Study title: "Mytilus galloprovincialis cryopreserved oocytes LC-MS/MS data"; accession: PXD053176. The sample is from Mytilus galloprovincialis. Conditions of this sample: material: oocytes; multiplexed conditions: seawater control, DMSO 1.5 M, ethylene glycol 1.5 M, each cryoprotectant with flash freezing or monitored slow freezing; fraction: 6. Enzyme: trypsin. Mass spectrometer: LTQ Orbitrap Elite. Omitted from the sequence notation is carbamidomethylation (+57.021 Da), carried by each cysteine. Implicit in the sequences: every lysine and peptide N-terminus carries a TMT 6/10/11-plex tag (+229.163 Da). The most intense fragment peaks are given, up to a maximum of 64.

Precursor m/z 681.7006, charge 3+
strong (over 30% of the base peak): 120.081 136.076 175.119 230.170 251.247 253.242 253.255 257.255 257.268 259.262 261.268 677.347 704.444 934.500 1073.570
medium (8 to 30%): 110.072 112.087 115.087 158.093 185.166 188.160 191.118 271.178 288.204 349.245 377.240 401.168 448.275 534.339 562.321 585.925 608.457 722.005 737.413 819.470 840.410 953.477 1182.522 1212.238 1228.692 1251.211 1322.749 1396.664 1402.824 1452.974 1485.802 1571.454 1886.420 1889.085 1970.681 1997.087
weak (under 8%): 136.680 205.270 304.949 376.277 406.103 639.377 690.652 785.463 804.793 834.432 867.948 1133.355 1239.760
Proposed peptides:
1) FANDYLRDDGLFVLR (prob. 0.99)
Modifications: only the fixed ones | Formula: C91[13C]4H144N23[15N]O26 | Intensity explained: 49% | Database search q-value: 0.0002 | From protein: Innexin (inx, A0A8B6GUK6) | Position in protein: 349-363 | Protein's organism: Mytilus galloprovincialis | Observed mass: 2042.080 Da | Order not shown by the fragments: L6-R7, F12-V13
Assignments:
112.087	R-NH3 immonium
120.081	F immonium
136.076	Y immonium
158.093	y1-NH3
175.119	y1
230.170	intact tag
271.178	y2-NH3
288.204	y2
349.245	a1
377.240	b1
401.168	int. DDGL
448.275	b2
534.339	y4
562.321	b3
677.347	b4
704.444	y6
819.470	y7
840.410	b5
934.500	y8
1073.570	y9-NH3
1396.664	b10